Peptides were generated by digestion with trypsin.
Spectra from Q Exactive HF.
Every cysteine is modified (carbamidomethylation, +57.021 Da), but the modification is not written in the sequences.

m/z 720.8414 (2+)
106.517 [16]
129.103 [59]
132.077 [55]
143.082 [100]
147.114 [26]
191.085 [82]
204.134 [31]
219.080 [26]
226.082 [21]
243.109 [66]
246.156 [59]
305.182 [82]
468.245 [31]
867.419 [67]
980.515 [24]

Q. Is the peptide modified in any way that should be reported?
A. No, there is none to report.

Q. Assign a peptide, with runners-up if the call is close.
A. SMNQLGNDLYTGK 99%

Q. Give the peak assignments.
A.
y1: 147.114
y2: 204.134
y3: 305.182
y4: 468.245
y8: 867.419
y9: 980.515
b2: 219.080
y1-H2O: 129.103
a2: 191.085
int NQ: 243.109

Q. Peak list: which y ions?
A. y1, y2, y3, y4, y8 and y9.

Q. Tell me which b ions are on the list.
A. b2.

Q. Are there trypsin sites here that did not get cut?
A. No.

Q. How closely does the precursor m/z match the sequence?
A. Compared with the calculated m/z (720.8430), the error amounts to -2.2 ppm.